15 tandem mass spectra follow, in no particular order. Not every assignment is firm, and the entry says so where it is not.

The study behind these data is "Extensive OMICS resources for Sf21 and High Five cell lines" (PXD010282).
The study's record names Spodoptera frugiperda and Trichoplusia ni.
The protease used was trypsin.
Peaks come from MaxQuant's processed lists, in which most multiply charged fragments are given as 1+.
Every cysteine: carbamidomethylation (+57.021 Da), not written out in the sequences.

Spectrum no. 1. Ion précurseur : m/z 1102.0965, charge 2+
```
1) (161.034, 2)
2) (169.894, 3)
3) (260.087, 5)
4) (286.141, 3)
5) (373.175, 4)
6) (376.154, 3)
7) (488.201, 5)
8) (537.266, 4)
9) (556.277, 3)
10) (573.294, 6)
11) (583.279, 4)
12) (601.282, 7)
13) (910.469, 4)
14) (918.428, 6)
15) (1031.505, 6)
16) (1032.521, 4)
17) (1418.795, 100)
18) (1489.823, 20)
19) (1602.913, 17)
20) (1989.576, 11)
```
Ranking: {"EVSDGIIAPGYSAEALEILKK": 0.60}
Marked peaks: 260.087: SDG internal, 286.141: DGI internal, 373.175: SDGI internal, 488.201: b5, 583.279: b6-H2O, 601.282: b6, 1418.795: y13, 1489.823: y14, 1602.913: y15

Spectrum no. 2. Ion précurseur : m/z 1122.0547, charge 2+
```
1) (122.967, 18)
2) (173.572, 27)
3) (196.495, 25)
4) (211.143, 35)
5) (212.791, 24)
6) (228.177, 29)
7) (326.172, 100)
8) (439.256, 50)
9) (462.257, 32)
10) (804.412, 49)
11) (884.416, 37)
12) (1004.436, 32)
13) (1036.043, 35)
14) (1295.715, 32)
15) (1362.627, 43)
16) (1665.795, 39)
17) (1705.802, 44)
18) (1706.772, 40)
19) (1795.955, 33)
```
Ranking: {"LPVEVNTEESQNVNVESEVK": 0.90}
Monoisotopic mass: 2242.0965 Da; Share of listed intensity explained: 43%
Marked peaks: 211.143: b2, 326.172: PVE internal, 439.256: b4, 462.257: y4, 804.412: y7, 1705.802: y15

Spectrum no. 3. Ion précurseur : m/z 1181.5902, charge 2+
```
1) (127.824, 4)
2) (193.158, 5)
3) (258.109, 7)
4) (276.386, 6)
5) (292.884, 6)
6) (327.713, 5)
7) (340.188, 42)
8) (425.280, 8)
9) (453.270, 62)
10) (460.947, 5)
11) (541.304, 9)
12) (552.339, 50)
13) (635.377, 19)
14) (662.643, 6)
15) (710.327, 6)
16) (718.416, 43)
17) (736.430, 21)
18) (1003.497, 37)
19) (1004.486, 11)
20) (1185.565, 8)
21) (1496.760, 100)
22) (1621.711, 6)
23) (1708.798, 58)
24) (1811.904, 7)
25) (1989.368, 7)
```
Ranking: {"GAELVALPEFFNAPYGTQYFK": 0.60}
Marked peaks: 258.109: b3, 340.188: LPE internal, 541.304: b6, 1003.497: y8, 1708.798: y14

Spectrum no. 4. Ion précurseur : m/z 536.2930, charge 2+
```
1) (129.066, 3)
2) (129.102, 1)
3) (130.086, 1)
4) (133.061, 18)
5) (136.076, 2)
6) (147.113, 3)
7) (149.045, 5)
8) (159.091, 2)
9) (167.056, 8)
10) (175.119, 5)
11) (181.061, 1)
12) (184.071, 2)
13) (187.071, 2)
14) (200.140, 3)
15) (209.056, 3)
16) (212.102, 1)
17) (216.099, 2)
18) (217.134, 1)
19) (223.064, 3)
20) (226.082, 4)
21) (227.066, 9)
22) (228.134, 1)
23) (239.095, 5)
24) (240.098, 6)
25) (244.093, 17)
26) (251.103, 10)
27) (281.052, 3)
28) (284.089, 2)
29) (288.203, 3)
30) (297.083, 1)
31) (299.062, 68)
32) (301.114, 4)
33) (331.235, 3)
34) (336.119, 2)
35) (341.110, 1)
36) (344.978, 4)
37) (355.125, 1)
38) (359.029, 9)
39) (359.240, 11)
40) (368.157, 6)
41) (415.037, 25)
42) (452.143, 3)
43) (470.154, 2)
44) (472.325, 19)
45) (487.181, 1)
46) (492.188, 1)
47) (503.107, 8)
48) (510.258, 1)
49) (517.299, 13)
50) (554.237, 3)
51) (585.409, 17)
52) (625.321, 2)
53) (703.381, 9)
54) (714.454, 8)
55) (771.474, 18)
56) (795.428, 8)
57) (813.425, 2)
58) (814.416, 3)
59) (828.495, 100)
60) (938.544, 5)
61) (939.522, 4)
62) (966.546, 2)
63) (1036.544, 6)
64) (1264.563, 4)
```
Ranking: {"DQGGEILALR": 0.99}
Monoisotopic mass: 1070.5720 Da; Share of listed intensity explained: 47%
Marked peaks: 175.119: y1, 187.071: GE internal, 216.099: a2, 226.082: b2-H2O, 227.066: b2-NH3, 244.093: b2, 284.089: b3-NH3, 288.203: y2, 301.114: b3, 341.110: b4-NH3, 359.240: y3, 470.154: b5-NH3, 472.325: y4, 487.181: b5, 585.409: y5, 714.454: y6, 771.474: y7, 828.495: y8, 938.544: y9-H2O, 939.522: y9-NH3

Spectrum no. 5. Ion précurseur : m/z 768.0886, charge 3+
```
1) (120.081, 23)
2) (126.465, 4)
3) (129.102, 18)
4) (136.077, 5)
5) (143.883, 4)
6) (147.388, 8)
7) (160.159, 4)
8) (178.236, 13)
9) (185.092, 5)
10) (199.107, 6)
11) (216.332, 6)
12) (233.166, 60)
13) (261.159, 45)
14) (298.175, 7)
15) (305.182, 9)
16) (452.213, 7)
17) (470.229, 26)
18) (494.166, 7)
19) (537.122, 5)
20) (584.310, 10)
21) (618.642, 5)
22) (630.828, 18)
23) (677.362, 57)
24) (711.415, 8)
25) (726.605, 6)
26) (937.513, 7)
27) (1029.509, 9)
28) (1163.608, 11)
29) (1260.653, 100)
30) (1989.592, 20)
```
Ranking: {"FLAPDGSLIKPPEFIPFQTGK": 0.90}
Monoisotopic mass: 2301.2409 Da; Share of listed intensity explained: 70%
Marked peaks: 120.081: imm F, 129.102: y1-H2O, 233.166: a2, 261.159: b2, 305.182: y3, 584.310: PPEFI internal, 630.828: y11++, 677.362: y6, 937.513: y8, 1163.608: y10, 1260.653: y11

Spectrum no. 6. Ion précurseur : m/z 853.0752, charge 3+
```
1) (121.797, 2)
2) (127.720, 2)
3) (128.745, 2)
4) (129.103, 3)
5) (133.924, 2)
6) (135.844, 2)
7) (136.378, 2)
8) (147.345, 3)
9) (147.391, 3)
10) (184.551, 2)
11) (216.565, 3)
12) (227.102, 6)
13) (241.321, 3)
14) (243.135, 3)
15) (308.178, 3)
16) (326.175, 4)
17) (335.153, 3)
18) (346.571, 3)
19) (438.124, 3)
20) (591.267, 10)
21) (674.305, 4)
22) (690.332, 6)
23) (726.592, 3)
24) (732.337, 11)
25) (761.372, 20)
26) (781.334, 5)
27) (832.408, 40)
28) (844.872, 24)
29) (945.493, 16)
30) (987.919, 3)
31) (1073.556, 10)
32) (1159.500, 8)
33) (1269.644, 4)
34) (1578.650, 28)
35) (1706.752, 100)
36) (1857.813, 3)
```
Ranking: {"ELVM(ox)NAANGENPEVQLAAVQQCR": 0.90}
Monoisotopic mass: 2556.2061 Da; Share of listed intensity explained: 35%
Marked peaks: 243.135: b2, 335.153: y2, 591.267: y4, 674.305: b6, 690.332: y5, 761.372: y6, 832.408: y7, 945.493: y8, 1073.556: y9, 1159.500: b11

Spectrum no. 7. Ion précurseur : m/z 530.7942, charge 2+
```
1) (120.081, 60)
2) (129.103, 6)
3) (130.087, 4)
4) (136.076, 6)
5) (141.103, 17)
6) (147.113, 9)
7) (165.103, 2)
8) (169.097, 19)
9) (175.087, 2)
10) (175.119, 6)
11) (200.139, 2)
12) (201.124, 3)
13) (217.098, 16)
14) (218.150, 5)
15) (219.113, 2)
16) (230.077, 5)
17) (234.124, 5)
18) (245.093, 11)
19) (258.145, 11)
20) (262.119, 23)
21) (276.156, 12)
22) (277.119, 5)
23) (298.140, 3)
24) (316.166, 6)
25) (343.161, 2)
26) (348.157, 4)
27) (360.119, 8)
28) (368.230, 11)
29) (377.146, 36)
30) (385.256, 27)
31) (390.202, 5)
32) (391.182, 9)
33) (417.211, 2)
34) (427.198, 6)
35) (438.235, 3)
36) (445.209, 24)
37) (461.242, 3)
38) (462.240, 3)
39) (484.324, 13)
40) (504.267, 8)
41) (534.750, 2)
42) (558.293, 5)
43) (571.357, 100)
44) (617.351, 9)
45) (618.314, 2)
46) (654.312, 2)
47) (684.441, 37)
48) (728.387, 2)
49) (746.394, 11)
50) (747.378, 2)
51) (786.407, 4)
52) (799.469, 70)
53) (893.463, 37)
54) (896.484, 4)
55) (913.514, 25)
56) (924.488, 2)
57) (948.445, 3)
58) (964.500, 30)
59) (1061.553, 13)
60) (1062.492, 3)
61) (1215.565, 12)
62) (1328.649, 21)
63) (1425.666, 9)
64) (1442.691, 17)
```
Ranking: {"FNDISVPIR": 0.99}
Monoisotopic mass: 1059.5713 Da; Share of listed intensity explained: 54%
Marked peaks: 120.081: imm F, 175.119: y1, 201.124: IS internal, 230.077: ND internal, 234.124: a2, 245.093: b2-NH3, 262.119: b2, 343.161: NDI internal, 360.119: b3-NH3, 368.230: y3-NH3, 377.146: b3, 385.256: y3, 484.324: y4, 571.357: y5, 684.441: y6, 799.469: y7, 896.484: y8-NH3, 913.514: y8

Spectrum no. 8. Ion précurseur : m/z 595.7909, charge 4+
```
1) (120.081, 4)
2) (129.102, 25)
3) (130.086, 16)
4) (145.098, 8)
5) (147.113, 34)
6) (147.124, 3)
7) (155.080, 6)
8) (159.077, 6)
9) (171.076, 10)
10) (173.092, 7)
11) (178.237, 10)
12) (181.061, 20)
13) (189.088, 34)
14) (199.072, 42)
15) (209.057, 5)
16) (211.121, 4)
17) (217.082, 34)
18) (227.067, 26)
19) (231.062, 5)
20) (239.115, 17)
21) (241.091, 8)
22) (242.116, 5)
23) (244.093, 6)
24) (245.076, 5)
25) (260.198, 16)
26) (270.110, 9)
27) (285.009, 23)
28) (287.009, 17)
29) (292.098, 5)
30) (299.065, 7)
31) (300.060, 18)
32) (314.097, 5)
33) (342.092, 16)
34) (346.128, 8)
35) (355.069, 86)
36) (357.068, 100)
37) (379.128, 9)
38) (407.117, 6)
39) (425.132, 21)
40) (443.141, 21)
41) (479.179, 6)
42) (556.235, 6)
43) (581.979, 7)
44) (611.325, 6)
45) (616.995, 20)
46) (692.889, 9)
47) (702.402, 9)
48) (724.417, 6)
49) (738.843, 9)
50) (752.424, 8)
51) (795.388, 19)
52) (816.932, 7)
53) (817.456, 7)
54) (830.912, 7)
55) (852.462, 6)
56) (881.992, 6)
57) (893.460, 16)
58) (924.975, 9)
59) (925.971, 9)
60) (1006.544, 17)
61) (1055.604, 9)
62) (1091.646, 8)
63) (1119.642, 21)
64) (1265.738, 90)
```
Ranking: {"EDDTASEETHPINWRPEILK": 0.90}
Monoisotopic mass: 2379.1343 Da; Share of listed intensity explained: 34%
Marked peaks: 129.102: y1-H2O, 130.086: y1-NH3, 147.113: y1, 217.082: a2, 227.067: b2-H2O, 245.076: b2, 260.198: y2, 342.092: b3-H2O, 346.128: SEE internal, 443.141: b4-H2O, 616.995: y15+++, 692.889: y11-H2O++, 752.424: y12++, 816.932: y13++, 924.975: y15++, 1055.604: y8, 1265.738: y10

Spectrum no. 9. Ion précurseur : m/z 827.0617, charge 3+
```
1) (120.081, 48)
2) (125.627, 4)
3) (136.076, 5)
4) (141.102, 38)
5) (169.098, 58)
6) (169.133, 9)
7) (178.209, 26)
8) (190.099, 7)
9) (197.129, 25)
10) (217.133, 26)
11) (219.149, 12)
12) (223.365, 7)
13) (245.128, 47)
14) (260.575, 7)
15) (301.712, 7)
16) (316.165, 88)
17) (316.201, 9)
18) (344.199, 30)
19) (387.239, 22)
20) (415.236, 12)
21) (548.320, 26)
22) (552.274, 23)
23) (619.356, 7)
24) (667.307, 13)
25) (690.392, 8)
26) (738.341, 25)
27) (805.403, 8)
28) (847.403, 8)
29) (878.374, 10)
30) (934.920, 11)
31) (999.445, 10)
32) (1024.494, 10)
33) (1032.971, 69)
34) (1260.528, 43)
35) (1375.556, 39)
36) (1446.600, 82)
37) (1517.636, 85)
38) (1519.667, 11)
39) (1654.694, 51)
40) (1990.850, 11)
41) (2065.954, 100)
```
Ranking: {"APFVPVLTHAADTCNFADEFTR": 0.99}
Monoisotopic mass: 2478.1638 Da; Share of listed intensity explained: 79%
Marked peaks: 120.081: imm F, 141.102: a2, 169.098: b2, 169.133: VP-CO internal, 197.129: VP internal, 217.133: PF-CO internal, 245.128: PF internal, 316.165: b3, 344.199: PFV internal, 387.239: a4, 415.236: b4, 548.320: PVLTH internal, 552.274: y4, 619.356: PVLTHA internal, 667.307: y5, 738.341: y6, 878.374: y15++, 934.920: y16++, 999.445: y8, 1032.971: y18++, 1260.528: y10, 1375.556: y11, 1446.600: y12, 1517.636: y13, 1654.694: y14

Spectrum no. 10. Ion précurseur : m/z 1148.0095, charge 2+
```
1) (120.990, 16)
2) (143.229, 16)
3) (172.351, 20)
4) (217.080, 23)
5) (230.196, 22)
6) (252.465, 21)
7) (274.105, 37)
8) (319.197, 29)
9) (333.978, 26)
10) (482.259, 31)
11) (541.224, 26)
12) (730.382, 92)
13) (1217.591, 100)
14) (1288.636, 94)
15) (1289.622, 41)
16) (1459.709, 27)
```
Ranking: {"SEGFDDGEGLACDLVFTYTAK": 0.90}
Monoisotopic mass: 2294.0049 Da; Share of listed intensity explained: 65%
Marked peaks: 217.080: b2, 274.105: b3, 319.197: y3, 482.259: y4, 730.382: y6, 1217.591: y10, 1288.636: y11

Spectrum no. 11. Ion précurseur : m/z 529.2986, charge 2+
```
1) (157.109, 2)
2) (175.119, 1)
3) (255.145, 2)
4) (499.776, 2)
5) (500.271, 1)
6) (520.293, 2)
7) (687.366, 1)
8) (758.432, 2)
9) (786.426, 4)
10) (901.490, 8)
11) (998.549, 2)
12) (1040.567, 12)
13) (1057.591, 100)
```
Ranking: {"RPASQFVPR": 0.90}
Monoisotopic mass: 1056.5829 Da; Share of listed intensity explained: 88%
Marked peaks: 157.109: y1-H2O, 175.119: y1, 255.145: y2-NH3, 520.293: precursor-H2O++, 687.366: b6, 758.432: a7, 786.426: b7, 901.490: y8, 1057.591: precursor

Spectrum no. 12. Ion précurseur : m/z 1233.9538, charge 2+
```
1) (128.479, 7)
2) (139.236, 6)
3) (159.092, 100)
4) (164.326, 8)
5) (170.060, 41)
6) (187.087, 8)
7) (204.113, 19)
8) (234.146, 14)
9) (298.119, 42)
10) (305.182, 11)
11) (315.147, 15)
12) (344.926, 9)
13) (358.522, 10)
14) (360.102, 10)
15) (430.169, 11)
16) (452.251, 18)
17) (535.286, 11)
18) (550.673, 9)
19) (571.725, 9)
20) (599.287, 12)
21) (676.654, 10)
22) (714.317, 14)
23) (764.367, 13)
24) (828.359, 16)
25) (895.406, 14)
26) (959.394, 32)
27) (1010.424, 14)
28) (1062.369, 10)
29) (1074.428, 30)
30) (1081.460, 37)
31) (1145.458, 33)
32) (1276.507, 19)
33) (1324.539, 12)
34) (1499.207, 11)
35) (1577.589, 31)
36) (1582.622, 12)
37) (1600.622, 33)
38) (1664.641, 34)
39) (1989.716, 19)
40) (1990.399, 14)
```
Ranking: {"WQDEDESGDEMADMNDM(ox)FASK": 0.99}
Monoisotopic mass: 2465.8934 Da; Share of listed intensity explained: 71%
Marked peaks: 159.092: imm W, 234.146: y2, 298.119: b2-NH3, 305.182: y3, 315.147: b2, 430.169: b3, 452.251: y4, 535.286: y5-CH4SO, 599.287: y5, 714.317: y6, 828.359: y7, 895.406: y8-CH4SO, 959.394: y8, 1010.424: y9-CH4SO, 1062.369: b9, 1074.428: y9, 1081.460: y10-CH4SO, 1145.458: y10, 1276.507: y11, 1577.589: y14, 1600.622: y15-CH4SO, 1664.641: y15

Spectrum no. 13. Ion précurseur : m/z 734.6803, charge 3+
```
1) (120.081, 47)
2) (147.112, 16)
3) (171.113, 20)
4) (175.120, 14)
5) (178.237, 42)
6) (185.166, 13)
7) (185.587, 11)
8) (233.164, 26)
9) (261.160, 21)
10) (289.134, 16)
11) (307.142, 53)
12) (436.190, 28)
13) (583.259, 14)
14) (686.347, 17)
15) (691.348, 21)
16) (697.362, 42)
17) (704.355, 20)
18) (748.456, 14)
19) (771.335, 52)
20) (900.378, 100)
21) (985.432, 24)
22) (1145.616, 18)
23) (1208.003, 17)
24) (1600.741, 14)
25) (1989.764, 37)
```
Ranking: {"IFSPGTTPVSDSLESTFECK": 0.90}
Monoisotopic mass: 2201.0198 Da; Share of listed intensity explained: 59%
Marked peaks: 120.081: imm F, 147.112: y1, 233.164: a2, 261.160: b2, 289.134: y2-H2O, 307.142: y2, 436.190: y3, 583.259: y4, 686.347: b7-H2O, 704.355: b7, 771.335: y6, 900.378: y7

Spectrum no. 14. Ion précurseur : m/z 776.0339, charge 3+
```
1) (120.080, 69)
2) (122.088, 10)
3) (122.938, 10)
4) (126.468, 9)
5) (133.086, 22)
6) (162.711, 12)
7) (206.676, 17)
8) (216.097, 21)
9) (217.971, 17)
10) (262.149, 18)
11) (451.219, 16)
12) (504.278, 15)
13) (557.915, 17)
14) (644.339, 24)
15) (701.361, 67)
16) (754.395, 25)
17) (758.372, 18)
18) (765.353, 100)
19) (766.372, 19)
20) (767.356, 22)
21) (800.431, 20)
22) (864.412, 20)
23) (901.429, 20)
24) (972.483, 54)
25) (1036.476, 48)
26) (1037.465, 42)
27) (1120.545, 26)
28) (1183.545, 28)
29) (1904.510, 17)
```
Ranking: {"NTVTAGDIEELFGDVGGM(ox)LESR": 0.90}
Monoisotopic mass: 2325.0795 Da; Share of listed intensity explained: 56%
Marked peaks: 120.080: imm F, 216.097: b2, 262.149: y2, 504.278: y4, 644.339: y6-CH4SO, 701.361: y7-CH4SO, 765.353: y7, 800.431: y8-CH4SO, 864.412: y8, 901.429: b9, 1036.476: y10, 1183.545: y11

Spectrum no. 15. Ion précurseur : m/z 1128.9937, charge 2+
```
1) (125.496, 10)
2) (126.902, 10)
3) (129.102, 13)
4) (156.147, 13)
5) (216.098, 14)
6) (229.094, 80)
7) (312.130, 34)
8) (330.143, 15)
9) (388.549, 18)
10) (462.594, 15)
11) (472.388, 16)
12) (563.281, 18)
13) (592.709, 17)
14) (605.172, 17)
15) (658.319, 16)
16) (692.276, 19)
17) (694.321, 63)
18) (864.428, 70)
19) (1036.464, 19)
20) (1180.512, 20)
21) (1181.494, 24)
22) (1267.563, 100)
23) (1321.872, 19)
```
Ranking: {"NNTLNTSNMSGSGDGIMNTSNK": 0.90}
Monoisotopic mass: 2255.9747 Da; Share of listed intensity explained: 66%
Marked peaks: 129.102: y1-H2O, 216.098: NT internal, 229.094: b2, 312.130: b3-H2O, 330.143: b3, 563.281: y5, 658.319: b6, 694.321: y6, 864.428: y8, 1267.563: y13